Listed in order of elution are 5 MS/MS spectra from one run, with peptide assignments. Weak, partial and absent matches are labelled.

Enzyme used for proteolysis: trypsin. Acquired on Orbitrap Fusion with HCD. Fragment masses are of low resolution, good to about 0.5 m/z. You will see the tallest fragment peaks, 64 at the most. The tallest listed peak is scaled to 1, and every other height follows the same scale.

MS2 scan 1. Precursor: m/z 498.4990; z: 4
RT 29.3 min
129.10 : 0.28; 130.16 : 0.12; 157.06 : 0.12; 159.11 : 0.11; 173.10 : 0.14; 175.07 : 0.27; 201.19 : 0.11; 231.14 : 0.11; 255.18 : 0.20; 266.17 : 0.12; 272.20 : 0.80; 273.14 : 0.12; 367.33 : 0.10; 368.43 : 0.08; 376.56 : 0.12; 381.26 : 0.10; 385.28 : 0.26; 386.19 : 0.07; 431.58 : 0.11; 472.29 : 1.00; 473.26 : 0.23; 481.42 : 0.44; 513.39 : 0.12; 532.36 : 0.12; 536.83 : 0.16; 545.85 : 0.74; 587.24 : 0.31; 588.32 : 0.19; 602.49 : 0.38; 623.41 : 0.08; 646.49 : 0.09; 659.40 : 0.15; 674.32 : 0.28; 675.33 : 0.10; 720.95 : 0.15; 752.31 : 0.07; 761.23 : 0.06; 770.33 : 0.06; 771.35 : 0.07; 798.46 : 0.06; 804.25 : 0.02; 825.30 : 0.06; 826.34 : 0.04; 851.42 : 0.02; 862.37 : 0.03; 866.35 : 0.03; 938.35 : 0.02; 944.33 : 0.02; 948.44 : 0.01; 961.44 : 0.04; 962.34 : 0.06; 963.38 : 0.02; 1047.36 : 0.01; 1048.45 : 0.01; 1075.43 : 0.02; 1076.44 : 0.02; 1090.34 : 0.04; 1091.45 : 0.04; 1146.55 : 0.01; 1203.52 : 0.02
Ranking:
1. KHN[Deamidated]GHWTVELNSDSIPR (prob. 90%)
PTMs: deamidation on N3
Calculated mass: 1989.9657 Da
Error: +0.6 ppm
Assignments:
129.10 : 0.28 = unassigned; 130.16 : 0.12 = unassigned; 157.06 : 0.12 = y1-H2O; 159.11 : 0.11 = imm(W); 173.10 : 0.14 = unassigned; 175.07 : 0.27 = y1; 201.19 : 0.11 = unassigned; 231.14 : 0.11 = unassigned; 255.18 : 0.20 = y2-NH3; 266.17 : 0.12 = b2; 272.20 : 0.80 = y2; 273.14 : 0.12 = unassigned; 367.33 : 0.10 = y3-H2O; 368.43 : 0.08 = unassigned; 376.56 : 0.12 = unassigned; 381.26 : 0.10 = b3 or b6 2+; 385.28 : 0.26 = y3; 386.19 : 0.07 = y3 isotope; 431.58 : 0.11 = b7 2+; 472.29 : 1.00 = y4; 473.26 : 0.23 = y4 isotope; 481.42 : 0.44 = b8 2+; 513.39 : 0.12 = unassigned; 532.36 : 0.12 = unassigned; 536.83 : 0.16 = b9-H2O 2+; 545.85 : 0.74 = b9 2+; 587.24 : 0.31 = y5; 588.32 : 0.19 = unassigned; 602.49 : 0.38 = b10 2+; 623.41 : 0.08 = unassigned; 646.49 : 0.09 = unassigned; 659.40 : 0.15 = b11 2+; 674.32 : 0.28 = y6; 675.33 : 0.10 = y6 isotope; 720.95 : 0.15 = unassigned; 752.31 : 0.07 = unassigned; 761.23 : 0.06 = b6; 770.33 : 0.06 = y7-H2O; 771.35 : 0.07 = y7-NH3; 798.46 : 0.06 = unassigned; 804.25 : 0.02 = unassigned; 825.30 : 0.06 = unassigned; 826.34 : 0.04 = unassigned; 851.42 : 0.02 = b15-H2O 2+; 862.37 : 0.03 = b7; 866.35 : 0.03 = unassigned; 938.35 : 0.02 = unassigned; 944.33 : 0.02 = unassigned; 948.44 : 0.01 = unassigned; 961.44 : 0.04 = b8; 962.34 : 0.06 = unassigned; 963.38 : 0.02 = unassigned; 1047.36 : 0.01 = unassigned; 1048.45 : 0.01 = unassigned; 1075.43 : 0.02 = unassigned; 1076.44 : 0.02 = unassigned; 1090.34 : 0.04 = unassigned; 1091.45 : 0.04 = unassigned; 1146.55 : 0.01 = unassigned; 1203.52 : 0.02 = b10

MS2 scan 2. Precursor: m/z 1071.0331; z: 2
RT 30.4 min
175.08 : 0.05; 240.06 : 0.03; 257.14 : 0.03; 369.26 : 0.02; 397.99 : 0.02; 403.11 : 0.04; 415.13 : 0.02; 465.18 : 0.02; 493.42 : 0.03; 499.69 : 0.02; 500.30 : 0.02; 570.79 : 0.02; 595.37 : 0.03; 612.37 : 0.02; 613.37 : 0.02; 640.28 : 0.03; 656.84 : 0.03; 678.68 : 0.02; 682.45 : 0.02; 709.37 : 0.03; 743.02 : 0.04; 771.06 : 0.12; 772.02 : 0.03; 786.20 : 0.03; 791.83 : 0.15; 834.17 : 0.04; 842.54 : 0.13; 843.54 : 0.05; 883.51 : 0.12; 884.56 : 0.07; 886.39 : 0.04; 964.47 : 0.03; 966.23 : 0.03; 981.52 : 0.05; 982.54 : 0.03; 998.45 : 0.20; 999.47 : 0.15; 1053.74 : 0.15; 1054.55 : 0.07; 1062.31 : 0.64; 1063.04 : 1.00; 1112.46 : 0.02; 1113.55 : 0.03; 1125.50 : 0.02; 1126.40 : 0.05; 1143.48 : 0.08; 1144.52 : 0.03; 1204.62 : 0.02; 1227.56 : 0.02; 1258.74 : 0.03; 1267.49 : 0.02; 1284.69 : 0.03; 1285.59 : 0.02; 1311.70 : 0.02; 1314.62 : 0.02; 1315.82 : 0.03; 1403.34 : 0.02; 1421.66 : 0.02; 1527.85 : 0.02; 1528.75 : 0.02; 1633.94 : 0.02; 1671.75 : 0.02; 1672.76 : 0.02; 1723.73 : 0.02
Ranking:
1. QQASLEEQNN[Deamidated]DALSPAIRR (prob. 99%)
PTMs: deamidation on N10
Calculated mass: 2140.0509 Da
Error: +0.4 ppm
Assignments:
175.08 : 0.05 = y1; 240.06 : 0.03 = b2-NH3; 257.14 : 0.03 = b2; 369.26 : 0.02 = unassigned; 397.99 : 0.02 = unassigned; 403.11 : 0.04 = unassigned; 415.13 : 0.02 = b4; 465.18 : 0.02 = unassigned; 493.42 : 0.03 = unassigned; 499.69 : 0.02 = y9 2+; 500.30 : 0.02 = unassigned; 570.79 : 0.02 = unassigned; 595.37 : 0.03 = y5-NH3; 612.37 : 0.02 = y5; 613.37 : 0.02 = unassigned; 640.28 : 0.03 = b6-NH3; 656.84 : 0.03 = unassigned; 678.68 : 0.02 = unassigned; 682.45 : 0.02 = y6-NH3; 709.37 : 0.03 = unassigned; 743.02 : 0.04 = y13 2+; 771.06 : 0.12 = unassigned; 772.02 : 0.03 = unassigned; 786.20 : 0.03 = b7; 791.83 : 0.15 = unassigned; 834.17 : 0.04 = unassigned; 842.54 : 0.13 = unassigned; 843.54 : 0.05 = unassigned; 883.51 : 0.12 = y8; 884.56 : 0.07 = y8 isotope; 886.39 : 0.04 = a8; 964.47 : 0.03 = unassigned; 966.23 : 0.03 = unassigned; 981.52 : 0.05 = y9-NH3; 982.54 : 0.03 = y9-NH3 isotope; 998.45 : 0.20 = y9; 999.47 : 0.15 = y9 isotope; 1053.74 : 0.15 = unassigned; 1054.55 : 0.07 = unassigned; 1062.31 : 0.64 = prec-H2O 2+; 1063.04 : 1.00 = unassigned; 1112.46 : 0.02 = unassigned; 1113.55 : 0.03 = y10; 1125.50 : 0.02 = b10-H2O; 1126.40 : 0.05 = b10-NH3; 1143.48 : 0.08 = b10; 1144.52 : 0.03 = b10 isotope; 1204.62 : 0.02 = unassigned; 1227.56 : 0.02 = y11; 1258.74 : 0.03 = unassigned; 1267.49 : 0.02 = unassigned; 1284.69 : 0.03 = unassigned; 1285.59 : 0.02 = unassigned; 1311.70 : 0.02 = unassigned; 1314.62 : 0.02 = unassigned; 1315.82 : 0.03 = unassigned; 1403.34 : 0.02 = unassigned; 1421.66 : 0.02 = unassigned; 1527.85 : 0.02 = unassigned; 1528.75 : 0.02 = unassigned; 1633.94 : 0.02 = unassigned; 1671.75 : 0.02 = unassigned; 1672.76 : 0.02 = unassigned; 1723.73 : 0.02 = unassigned

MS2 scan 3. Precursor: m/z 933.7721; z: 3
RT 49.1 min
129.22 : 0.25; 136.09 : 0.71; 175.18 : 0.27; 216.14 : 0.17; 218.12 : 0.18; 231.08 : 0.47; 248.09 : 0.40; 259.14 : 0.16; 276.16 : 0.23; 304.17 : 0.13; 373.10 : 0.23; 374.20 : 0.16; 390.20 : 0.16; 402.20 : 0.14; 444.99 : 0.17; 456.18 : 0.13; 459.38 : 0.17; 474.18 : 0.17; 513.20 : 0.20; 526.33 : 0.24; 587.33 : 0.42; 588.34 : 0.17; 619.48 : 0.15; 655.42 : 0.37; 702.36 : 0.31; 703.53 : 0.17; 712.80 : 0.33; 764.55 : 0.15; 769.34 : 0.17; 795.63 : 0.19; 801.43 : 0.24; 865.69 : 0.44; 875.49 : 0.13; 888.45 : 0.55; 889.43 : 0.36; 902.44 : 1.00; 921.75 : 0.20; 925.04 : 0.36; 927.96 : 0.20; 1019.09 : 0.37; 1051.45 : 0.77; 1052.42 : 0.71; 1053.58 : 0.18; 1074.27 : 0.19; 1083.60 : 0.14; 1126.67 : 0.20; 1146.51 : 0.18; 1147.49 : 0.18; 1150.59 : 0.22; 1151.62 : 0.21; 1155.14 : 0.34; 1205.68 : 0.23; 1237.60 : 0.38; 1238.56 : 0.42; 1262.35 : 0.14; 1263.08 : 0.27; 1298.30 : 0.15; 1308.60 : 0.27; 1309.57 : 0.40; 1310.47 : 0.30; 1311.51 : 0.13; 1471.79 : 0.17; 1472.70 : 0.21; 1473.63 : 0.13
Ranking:
1. QFNTGSQTADN[Deamidated]YYASVYSVDQGVKR (prob. 45%)
2. QFNTGSQTADNYYASVYSVDQGVKR via the M+1 peak (prob. 5%)
3. QFNTGSQTADNYYASVYSVDQ[Deamidated]GVKR (prob. 5%)
Assignments under the best match:
129.22 : 0.25 = unassigned; 136.09 : 0.71 = imm(Y); 175.18 : 0.27 = y1; 216.14 : 0.17 = unassigned; 218.12 : 0.18 = unassigned; 231.08 : 0.47 = unassigned; 248.09 : 0.40 = a2; 259.14 : 0.16 = b2-NH3; 276.16 : 0.23 = b2; 304.17 : 0.13 = unassigned; 373.10 : 0.23 = b3-NH3; 374.20 : 0.16 = unassigned; 390.20 : 0.16 = b3; 402.20 : 0.14 = y3; 444.99 : 0.17 = y8 2+; 456.18 : 0.13 = unassigned; 459.38 : 0.17 = y4; 474.18 : 0.17 = b4-NH3; 513.20 : 0.20 = unassigned; 526.33 : 0.24 = y9 2+; 587.33 : 0.42 = y5; 588.34 : 0.17 = y5 isotope; 619.48 : 0.15 = y11 2+; 655.42 : 0.37 = unassigned; 702.36 : 0.31 = y6; 703.53 : 0.17 = y6 isotope; 712.80 : 0.33 = unassigned; 764.55 : 0.15 = unassigned; 769.34 : 0.17 = unassigned; 795.63 : 0.19 = unassigned; 801.43 : 0.24 = y7; 865.69 : 0.44 = unassigned; 875.49 : 0.13 = y15 2+; 888.45 : 0.55 = y8; 889.43 : 0.36 = y8 isotope; 902.44 : 1.00 = unassigned; 921.75 : 0.20 = unassigned; 925.04 : 0.36 = unassigned; 927.96 : 0.20 = prec-H2O 3+; 1019.09 : 0.37 = y18 2+; 1051.45 : 0.77 = y9; 1052.42 : 0.71 = unassigned; 1053.58 : 0.18 = unassigned; 1074.27 : 0.19 = unassigned; 1083.60 : 0.14 = unassigned; 1126.67 : 0.20 = y20 2+; 1146.51 : 0.18 = y21-NH3 2+ or y21-H2O 2+; 1147.49 : 0.18 = b11-H2O; 1150.59 : 0.22 = y10; 1151.62 : 0.21 = unassigned; 1155.14 : 0.34 = y21 2+; 1205.68 : 0.23 = y22 2+; 1237.60 : 0.38 = y11; 1238.56 : 0.42 = unassigned; 1262.35 : 0.14 = unassigned; 1263.08 : 0.27 = y23 2+; 1298.30 : 0.15 = unassigned; 1308.60 : 0.27 = y12; 1309.57 : 0.40 = unassigned; 1310.47 : 0.30 = unassigned; 1311.51 : 0.13 = unassigned; 1471.79 : 0.17 = y13; 1472.70 : 0.21 = unassigned; 1473.63 : 0.13 = unassigned

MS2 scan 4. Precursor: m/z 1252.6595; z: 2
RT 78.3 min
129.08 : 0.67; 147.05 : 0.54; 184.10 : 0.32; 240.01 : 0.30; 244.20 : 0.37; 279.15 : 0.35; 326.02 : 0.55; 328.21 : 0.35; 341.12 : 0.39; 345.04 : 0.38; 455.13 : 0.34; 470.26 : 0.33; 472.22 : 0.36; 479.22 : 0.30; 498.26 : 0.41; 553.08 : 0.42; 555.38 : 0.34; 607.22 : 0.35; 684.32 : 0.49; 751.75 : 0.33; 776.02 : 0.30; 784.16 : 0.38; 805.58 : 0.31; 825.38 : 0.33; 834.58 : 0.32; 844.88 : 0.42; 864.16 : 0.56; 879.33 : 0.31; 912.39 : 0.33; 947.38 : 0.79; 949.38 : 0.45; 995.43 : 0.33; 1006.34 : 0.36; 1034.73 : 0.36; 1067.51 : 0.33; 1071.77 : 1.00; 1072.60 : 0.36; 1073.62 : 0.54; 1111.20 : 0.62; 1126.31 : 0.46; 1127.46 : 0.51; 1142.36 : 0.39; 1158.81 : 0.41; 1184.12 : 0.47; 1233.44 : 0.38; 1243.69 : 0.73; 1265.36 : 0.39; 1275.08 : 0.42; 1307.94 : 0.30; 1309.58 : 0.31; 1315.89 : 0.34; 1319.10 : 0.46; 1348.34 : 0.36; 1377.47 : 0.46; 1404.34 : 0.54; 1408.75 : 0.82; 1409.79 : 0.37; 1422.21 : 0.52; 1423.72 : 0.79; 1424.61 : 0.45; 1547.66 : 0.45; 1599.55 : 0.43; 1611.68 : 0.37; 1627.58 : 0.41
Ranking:
1. LAVDVIVNAANPSLMGGGGVDGAIHR via the M+1 peak (prob. 35%)
2. LAVDVIVN[Deamidated]AANPSLMGGGGVDGAIHR (prob. 25%)
Either deamidation, or the instrument picked a heavier isotope.
Assignments under the best match:
129.08 : 0.67 = unassigned; 147.05 : 0.54 = unassigned; 184.10 : 0.32 = unassigned; 240.01 : 0.30 = unassigned; 244.20 : 0.37 = unassigned; 279.15 : 0.35 = unassigned; 326.02 : 0.55 = unassigned; 328.21 : 0.35 = unassigned; 341.12 : 0.39 = unassigned; 345.04 : 0.38 = unassigned; 455.13 : 0.34 = unassigned; 470.26 : 0.33 = unassigned; 472.22 : 0.36 = unassigned; 479.22 : 0.30 = unassigned; 498.26 : 0.41 = b5; 553.08 : 0.42 = y5; 555.38 : 0.34 = unassigned; 607.22 : 0.35 = unassigned; 684.32 : 0.49 = unassigned; 751.75 : 0.33 = unassigned; 776.02 : 0.30 = unassigned; 784.16 : 0.38 = unassigned; 805.58 : 0.31 = unassigned; 825.38 : 0.33 = unassigned; 834.58 : 0.32 = unassigned; 844.88 : 0.42 = unassigned; 864.16 : 0.56 = unassigned; 879.33 : 0.31 = unassigned; 912.39 : 0.33 = unassigned; 947.38 : 0.79 = unassigned; 949.38 : 0.45 = b10-NH3; 995.43 : 0.33 = y11; 1006.34 : 0.36 = unassigned; 1034.73 : 0.36 = unassigned; 1067.51 : 0.33 = unassigned; 1071.77 : 1.00 = unassigned; 1072.60 : 0.36 = unassigned; 1073.62 : 0.54 = unassigned; 1111.20 : 0.62 = unassigned; 1126.31 : 0.46 = y12; 1127.46 : 0.51 = unassigned; 1142.36 : 0.39 = unassigned; 1158.81 : 0.41 = unassigned; 1184.12 : 0.47 = unassigned; 1233.44 : 0.38 = unassigned; 1243.69 : 0.73 = unassigned; 1265.36 : 0.39 = unassigned; 1275.08 : 0.42 = unassigned; 1307.94 : 0.30 = unassigned; 1309.58 : 0.31 = unassigned; 1315.89 : 0.34 = unassigned; 1319.10 : 0.46 = unassigned; 1348.34 : 0.36 = unassigned; 1377.47 : 0.46 = b14; 1404.34 : 0.54 = unassigned; 1408.75 : 0.82 = unassigned; 1409.79 : 0.37 = unassigned; 1422.21 : 0.52 = unassigned; 1423.72 : 0.79 = y15; 1424.61 : 0.45 = y15 isotope; 1547.66 : 0.45 = unassigned; 1599.55 : 0.43 = unassigned; 1611.68 : 0.37 = unassigned; 1627.58 : 0.41 = unassigned

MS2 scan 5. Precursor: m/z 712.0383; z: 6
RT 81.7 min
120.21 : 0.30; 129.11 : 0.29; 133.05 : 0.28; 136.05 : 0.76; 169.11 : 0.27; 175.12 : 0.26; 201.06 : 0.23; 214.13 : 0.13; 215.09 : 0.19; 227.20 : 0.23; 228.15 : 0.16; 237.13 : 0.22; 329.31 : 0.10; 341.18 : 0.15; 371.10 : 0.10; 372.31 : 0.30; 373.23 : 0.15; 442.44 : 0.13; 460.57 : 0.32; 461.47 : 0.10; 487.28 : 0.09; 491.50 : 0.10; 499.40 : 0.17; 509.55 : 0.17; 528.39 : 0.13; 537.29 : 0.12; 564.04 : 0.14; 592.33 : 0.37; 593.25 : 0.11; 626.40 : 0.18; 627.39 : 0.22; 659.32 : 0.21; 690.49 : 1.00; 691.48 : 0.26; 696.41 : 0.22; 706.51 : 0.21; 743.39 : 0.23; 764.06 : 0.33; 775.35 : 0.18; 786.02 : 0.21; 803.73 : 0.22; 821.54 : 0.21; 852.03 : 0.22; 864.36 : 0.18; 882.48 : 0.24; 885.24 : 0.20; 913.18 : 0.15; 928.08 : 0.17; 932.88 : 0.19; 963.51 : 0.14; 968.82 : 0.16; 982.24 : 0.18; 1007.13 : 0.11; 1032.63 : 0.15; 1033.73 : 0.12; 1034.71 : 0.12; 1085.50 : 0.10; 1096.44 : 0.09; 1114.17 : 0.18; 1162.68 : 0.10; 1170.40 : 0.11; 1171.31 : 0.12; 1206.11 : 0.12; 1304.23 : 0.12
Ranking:
1. GLDSNKDQSYFLYTLSHEQIAQSLFPVGELEKPQVRK via the M+2 peak (prob. 90%)
PTMs: none
Calculated mass: 4264.1804 Da
Assignments:
120.21 : 0.30 = imm(F); 129.11 : 0.29 = y1-H2O; 133.05 : 0.28 = unassigned; 136.05 : 0.76 = imm(Y); 169.11 : 0.27 = unassigned; 175.12 : 0.26 = unassigned; 201.06 : 0.23 = unassigned; 214.13 : 0.13 = unassigned; 215.09 : 0.19 = unassigned; 227.20 : 0.23 = unassigned; 228.15 : 0.16 = unassigned; 237.13 : 0.22 = unassigned; 329.31 : 0.10 = unassigned; 341.18 : 0.15 = unassigned; 371.10 : 0.10 = unassigned; 372.31 : 0.30 = unassigned; 373.23 : 0.15 = unassigned; 442.44 : 0.13 = unassigned; 460.57 : 0.32 = unassigned; 461.47 : 0.10 = unassigned; 487.28 : 0.09 = b5; 491.50 : 0.10 = unassigned; 499.40 : 0.17 = y8 2+; 509.55 : 0.17 = unassigned; 528.39 : 0.13 = unassigned; 537.29 : 0.12 = unassigned; 564.04 : 0.14 = y9 2+; 592.33 : 0.37 = y10 2+; 593.25 : 0.11 = unassigned; 626.40 : 0.18 = unassigned; 627.39 : 0.22 = y5; 659.32 : 0.21 = unassigned; 690.49 : 1.00 = y12 2+; 691.48 : 0.26 = unassigned; 696.41 : 0.22 = unassigned; 706.51 : 0.21 = unassigned; 743.39 : 0.23 = unassigned; 764.06 : 0.33 = y13 2+; 775.35 : 0.18 = unassigned; 786.02 : 0.21 = unassigned; 803.73 : 0.22 = unassigned; 821.54 : 0.21 = unassigned; 852.03 : 0.22 = unassigned; 864.36 : 0.18 = unassigned; 882.48 : 0.24 = unassigned; 885.24 : 0.20 = unassigned; 913.18 : 0.15 = unassigned; 928.08 : 0.17 = y16 2+; 932.88 : 0.19 = unassigned; 963.51 : 0.14 = unassigned; 968.82 : 0.16 = unassigned; 982.24 : 0.18 = unassigned; 1007.13 : 0.11 = unassigned; 1032.63 : 0.15 = unassigned; 1033.73 : 0.12 = unassigned; 1034.71 : 0.12 = unassigned; 1085.50 : 0.10 = unassigned; 1096.44 : 0.09 = unassigned; 1114.17 : 0.18 = b19 2+; 1162.68 : 0.10 = unassigned; 1170.40 : 0.11 = unassigned; 1171.31 : 0.12 = unassigned; 1206.11 : 0.12 = b21 2+; 1304.23 : 0.12 = unassigned